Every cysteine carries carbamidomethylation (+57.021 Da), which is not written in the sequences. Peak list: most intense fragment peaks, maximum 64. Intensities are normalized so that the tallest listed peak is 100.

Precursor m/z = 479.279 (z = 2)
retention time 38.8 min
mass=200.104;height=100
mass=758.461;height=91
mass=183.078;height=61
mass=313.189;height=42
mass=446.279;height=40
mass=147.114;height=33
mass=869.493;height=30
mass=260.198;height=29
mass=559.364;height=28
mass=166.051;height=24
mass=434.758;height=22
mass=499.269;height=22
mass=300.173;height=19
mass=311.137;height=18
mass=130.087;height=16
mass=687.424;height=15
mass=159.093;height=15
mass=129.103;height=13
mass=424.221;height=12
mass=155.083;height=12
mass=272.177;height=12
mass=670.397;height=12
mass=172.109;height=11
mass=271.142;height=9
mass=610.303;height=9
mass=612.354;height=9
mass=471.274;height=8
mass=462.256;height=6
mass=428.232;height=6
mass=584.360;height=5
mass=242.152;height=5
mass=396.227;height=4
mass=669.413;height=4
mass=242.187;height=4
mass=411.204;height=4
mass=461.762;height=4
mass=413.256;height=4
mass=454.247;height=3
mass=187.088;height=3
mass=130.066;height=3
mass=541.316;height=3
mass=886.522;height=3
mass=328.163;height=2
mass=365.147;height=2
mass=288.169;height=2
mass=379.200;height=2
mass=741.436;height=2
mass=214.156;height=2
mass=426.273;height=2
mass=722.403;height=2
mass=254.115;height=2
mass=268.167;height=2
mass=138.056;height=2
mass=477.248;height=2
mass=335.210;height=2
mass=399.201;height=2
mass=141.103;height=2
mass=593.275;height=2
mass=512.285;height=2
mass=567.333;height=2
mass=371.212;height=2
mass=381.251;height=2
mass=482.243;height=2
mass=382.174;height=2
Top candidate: AQAQLWLK, confident, 99%
Formula: C45H72N12O11 | Theoretical neutral mass: 956.5444 Da | Explained intensity: 78% | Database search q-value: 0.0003 | Specificity: one end was not made by the enzyme | Residues whose order the peaks leave open: none
Matched peaks: [(129.103, "y1-H2O"), (130.087, "y1-NH3"), (147.114, "y1"), (159.093, "imm W"), (172.109, "a2"), (183.078, "b2-NH3"), (200.104, "b2"), (214.156, "internal-QL-CO"), (242.152, "internal-QL"), (242.187, "y2-H2O"), (254.115, "b3-NH3"), (260.198, "y2"), (271.142, "b3"), (272.177, "internal-LW-CO"), (300.173, "internal-LW"), (313.189, "internal-AQL"), (328.163, "internal-QAQ"), (382.174, "b4-NH3"), (399.201, "b4"), (413.256, "internal-LWL"), (428.232, "internal-QLW"), (446.279, "y3"), (499.269, "internal-AQLW"), (512.285, "b5"), (541.316, "internal-QLWL"), (559.364, "y4"), (670.397, "y5-NH3"), (687.424, "y5"), (741.436, "y6-NH3"), (758.461, "y6"), (869.493, "y7-NH3"), (886.522, "y7")]

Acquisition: Protease: trypsin. Data were collected with HCD fragmentation on Orbitrap Exploris 480.